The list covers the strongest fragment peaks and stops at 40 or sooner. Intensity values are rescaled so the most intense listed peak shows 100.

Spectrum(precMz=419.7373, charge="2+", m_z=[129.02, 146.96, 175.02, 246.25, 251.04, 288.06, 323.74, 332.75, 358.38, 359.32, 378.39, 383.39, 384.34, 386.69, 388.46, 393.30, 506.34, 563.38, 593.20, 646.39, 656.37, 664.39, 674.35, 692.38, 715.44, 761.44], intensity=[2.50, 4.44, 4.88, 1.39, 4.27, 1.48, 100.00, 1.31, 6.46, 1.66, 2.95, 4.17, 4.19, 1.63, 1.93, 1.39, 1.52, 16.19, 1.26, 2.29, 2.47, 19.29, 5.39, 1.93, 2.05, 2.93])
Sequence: SSTGFLVK
Estimated confidence: high, 99%
Modified residues: none; Formula: C38H63N9O12; Backbone bonds with an ion: 4 of 7; Taxon: Bacillus subtilis; Order taken from the database: G4-L6
Labelled peaks: 129.02: y(1)-H2O, 175.02: b(2), 246.25: y(2), 323.74: y(6)-H2O(2+), 563.38: y(5), 646.39: y(6)-H2O, 664.39: y(6), 674.35: b(7)-H2O, 692.38: b(7)

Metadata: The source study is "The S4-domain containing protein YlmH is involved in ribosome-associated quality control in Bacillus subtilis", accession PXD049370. Biological source: Bacillus subtilis subsp. subtilis str. 168. Sample conditions: strain: 168; material: cells; medium: LB; extract: anti-FLAG affinity pull-down, in-gel tryptic digest. The proteins were cleaved with trypsin. The mass spectrometer used for acquisition was Q Exactive Plus. MS2 resolution: low (0.5 m/z tolerance).